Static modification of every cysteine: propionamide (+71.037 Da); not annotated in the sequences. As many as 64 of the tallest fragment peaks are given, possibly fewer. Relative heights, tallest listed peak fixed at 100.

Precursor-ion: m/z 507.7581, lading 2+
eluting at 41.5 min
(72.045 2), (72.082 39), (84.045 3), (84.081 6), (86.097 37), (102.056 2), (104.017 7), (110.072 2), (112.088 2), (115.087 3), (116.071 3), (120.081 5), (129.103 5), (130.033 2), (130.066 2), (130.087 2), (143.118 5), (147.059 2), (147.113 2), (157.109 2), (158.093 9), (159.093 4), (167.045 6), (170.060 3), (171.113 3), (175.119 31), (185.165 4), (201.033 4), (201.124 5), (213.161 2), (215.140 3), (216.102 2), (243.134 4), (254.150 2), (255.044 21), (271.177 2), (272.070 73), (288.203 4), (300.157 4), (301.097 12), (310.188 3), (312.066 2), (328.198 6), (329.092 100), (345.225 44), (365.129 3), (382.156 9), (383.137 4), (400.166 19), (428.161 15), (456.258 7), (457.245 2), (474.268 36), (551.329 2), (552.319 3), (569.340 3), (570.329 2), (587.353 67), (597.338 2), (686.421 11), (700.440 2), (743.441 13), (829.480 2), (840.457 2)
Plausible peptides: {"CN[Ammonia-loss]GVLEGIR": "90%"}
Error: +5.2 ppm
Share of listed intensity explained: 86%
Bond coverage: 8 of 8
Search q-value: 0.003
Measured neutral mass: 1013.502 Da
Peak identities: {"immonium V": 72.082, "immonium E-H2O": 84.045, "immonium L/I": 86.097, "immonium E": 102.056, "immonium R-NH3": 112.088, "int(GI-CO)": 143.118, "a1": 147.059, "y1-H2O": 157.109, "y1-NH3": 158.093, "int(GI)": 171.113, "y1": 175.119, "int(VL-CO)": 185.165, "int(VL)": 213.161, "int(LE-CO)": 215.140, "int(LE)": 243.134, "b2-NH3": 255.044, "y2-NH3": 271.177, "b2": 272.070, "y2": 288.203, "int(LEG)": 300.157, "a3": 301.097, "b3-NH3": 312.066, "y3-NH3": 328.198, "b3": 329.092, "y3": 345.225, "a4": 400.166, "b4": 428.161, "y4-H2O": 456.258, "y4-NH3": 457.245, "y4": 474.268, "y5-H2O": 569.340, "y5-NH3": 570.329, "y5": 587.353, "y6": 686.421, "y7": 743.441, "y8": 840.457}

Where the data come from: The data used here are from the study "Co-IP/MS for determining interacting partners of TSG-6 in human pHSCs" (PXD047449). Organism of origin: Homo sapiens. The sample: material: primary hepatic stellate cells; treatment: vehicle (PBS); time: 1 h; extract: anti-His tag co-immunoprecipitation. Digest: trypsin. Spectra were acquired by HCD fragmentation; the instrument was Orbitrap Fusion.